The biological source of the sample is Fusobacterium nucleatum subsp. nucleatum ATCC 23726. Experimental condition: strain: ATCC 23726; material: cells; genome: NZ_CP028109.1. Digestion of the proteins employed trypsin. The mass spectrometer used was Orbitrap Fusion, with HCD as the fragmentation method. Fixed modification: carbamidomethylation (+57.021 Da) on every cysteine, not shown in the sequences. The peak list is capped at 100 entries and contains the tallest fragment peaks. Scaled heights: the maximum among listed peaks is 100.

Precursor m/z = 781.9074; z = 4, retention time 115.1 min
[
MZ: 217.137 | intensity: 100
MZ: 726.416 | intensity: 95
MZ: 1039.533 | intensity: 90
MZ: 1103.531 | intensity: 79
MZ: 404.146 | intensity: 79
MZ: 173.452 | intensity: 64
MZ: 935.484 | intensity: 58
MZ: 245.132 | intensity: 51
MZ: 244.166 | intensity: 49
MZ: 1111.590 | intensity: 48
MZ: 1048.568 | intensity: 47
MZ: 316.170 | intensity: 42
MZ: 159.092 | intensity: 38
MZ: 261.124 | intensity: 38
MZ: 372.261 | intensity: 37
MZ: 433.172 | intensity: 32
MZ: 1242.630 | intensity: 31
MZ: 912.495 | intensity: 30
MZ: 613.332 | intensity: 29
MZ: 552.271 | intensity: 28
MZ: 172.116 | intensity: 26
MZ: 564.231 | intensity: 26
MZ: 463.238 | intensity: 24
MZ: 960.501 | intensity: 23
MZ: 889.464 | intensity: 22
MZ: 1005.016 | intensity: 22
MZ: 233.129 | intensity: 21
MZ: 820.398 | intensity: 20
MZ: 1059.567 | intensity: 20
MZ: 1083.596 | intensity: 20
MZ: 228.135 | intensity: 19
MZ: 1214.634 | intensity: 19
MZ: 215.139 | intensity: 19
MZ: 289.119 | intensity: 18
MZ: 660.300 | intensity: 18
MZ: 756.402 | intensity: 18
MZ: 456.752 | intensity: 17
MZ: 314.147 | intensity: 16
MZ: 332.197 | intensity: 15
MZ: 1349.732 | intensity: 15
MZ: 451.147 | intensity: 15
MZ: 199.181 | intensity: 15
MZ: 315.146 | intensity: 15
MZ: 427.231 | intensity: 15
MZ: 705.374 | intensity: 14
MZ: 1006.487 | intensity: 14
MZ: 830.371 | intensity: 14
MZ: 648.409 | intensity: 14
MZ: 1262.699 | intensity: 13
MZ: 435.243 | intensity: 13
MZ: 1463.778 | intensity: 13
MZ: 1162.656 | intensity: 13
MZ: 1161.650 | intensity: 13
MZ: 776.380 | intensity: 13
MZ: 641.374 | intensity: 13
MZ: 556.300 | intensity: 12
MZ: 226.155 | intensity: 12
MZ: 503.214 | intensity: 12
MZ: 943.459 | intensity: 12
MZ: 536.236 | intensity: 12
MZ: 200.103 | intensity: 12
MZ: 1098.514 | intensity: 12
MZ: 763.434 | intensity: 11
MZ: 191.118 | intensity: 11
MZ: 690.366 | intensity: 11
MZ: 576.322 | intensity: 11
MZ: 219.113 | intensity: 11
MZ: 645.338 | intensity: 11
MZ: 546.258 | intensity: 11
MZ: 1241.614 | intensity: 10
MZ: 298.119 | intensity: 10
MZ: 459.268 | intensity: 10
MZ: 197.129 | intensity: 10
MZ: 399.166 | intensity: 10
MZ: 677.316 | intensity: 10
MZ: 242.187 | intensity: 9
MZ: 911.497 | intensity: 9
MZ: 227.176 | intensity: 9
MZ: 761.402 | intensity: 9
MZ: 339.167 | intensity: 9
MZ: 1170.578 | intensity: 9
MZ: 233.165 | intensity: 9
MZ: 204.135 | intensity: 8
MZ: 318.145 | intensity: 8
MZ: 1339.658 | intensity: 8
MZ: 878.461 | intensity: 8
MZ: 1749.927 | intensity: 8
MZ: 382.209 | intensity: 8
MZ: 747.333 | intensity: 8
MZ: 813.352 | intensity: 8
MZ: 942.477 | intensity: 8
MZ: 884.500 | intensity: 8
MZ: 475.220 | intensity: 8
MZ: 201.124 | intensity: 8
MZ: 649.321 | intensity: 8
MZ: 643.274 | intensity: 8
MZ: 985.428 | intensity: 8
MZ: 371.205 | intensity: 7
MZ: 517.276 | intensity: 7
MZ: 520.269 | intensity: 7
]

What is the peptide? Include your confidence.
MIAFIGGAQINPYGDLNSTIIGDDYIKPK
Confidence: 0.99

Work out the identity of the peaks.
244.17 = y2 | 372.26 = y3 | 648.41 = y5 | 763.43 = y6 | 878.46 = y7 | 935.48 = y8 | 1048.57 = y9 | 1161.65 = y10 | 1262.70 = y11 | 1349.73 = y12 | 1463.78 = y13 | 1005.02 = y18^2+ | 245.13 = b2 | 316.17 = b3 | 463.24 = b4 | 576.32 = b5 | 690.37 = b7 | 761.40 = b8 | 889.46 = b9 | 226.16 = y2-H2O | 217.14 = a2 | 435.24 = a4 | 228.14 = internal-IGG | 314.15 = internal-GGAQ | 318.15 = internal-PYG | 332.20 = internal-IAF | 427.23 = internal-AQIN | 433.17 = internal-PYGD | 451.15 = internal-GDDY | 546.26 = internal-PYGDL | 660.30 = internal-PYGDLN | 1162.66 = y10 13C

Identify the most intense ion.
m/z 217.137 is identified as a2, representing the first 2 residues (MI), charge 1+, minus CO.